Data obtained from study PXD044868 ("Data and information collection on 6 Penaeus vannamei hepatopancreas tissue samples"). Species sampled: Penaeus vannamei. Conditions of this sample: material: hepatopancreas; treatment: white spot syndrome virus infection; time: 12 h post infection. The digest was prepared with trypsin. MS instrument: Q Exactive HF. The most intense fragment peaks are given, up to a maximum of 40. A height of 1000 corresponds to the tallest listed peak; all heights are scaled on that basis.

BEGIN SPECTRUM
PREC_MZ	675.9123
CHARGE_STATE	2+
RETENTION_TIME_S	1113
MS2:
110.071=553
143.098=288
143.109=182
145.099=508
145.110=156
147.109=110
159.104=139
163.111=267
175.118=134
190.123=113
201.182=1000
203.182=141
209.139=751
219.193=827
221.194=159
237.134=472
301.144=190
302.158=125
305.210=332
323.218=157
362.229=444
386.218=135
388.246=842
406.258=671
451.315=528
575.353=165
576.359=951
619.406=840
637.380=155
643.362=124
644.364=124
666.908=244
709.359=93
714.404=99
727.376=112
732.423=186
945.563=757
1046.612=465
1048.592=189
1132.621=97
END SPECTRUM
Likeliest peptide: [+304.2054]-TPTQPAK[+304.2054] (moderate)
Marked peaks: 305.210 = cleaved tag | 406.258 = b1 | 451.315 = y1 | 576.359 = a3 | 619.406 = y3 | 666.908 = precursor-H2O 2+ | 714.404 = b4-H2O | 732.423 = b4 | 945.563 = y6